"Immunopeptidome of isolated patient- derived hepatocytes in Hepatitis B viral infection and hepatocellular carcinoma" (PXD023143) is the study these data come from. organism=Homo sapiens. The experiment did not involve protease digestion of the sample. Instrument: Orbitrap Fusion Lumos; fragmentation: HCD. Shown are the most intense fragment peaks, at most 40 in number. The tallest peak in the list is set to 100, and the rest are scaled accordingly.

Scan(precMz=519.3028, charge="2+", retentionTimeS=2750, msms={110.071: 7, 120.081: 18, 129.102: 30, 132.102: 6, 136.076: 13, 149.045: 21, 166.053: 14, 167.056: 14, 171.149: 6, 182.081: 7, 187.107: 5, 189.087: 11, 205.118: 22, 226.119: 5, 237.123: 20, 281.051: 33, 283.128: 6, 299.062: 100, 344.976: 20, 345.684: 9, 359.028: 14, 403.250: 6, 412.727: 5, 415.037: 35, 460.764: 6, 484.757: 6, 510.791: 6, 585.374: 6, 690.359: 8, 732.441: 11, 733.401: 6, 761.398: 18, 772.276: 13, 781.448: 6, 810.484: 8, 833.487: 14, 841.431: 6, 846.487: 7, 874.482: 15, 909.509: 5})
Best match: KQKSIFTSV (99%)
PTMs: none | Theoretical neutral mass: 1036.5917 Da | Share of listed intensity explained: 17% | Bonds covered: 6 of 8 | Order taken from the database: K3-I5
Annotated peaks:
205.118: y2
120.081: F immonium
833.487: b7
732.441: b6
585.374: b5
781.448: y7
510.791: precursor-NH3^2
460.764: b8^2
909.509: y8
187.107: y2-H2O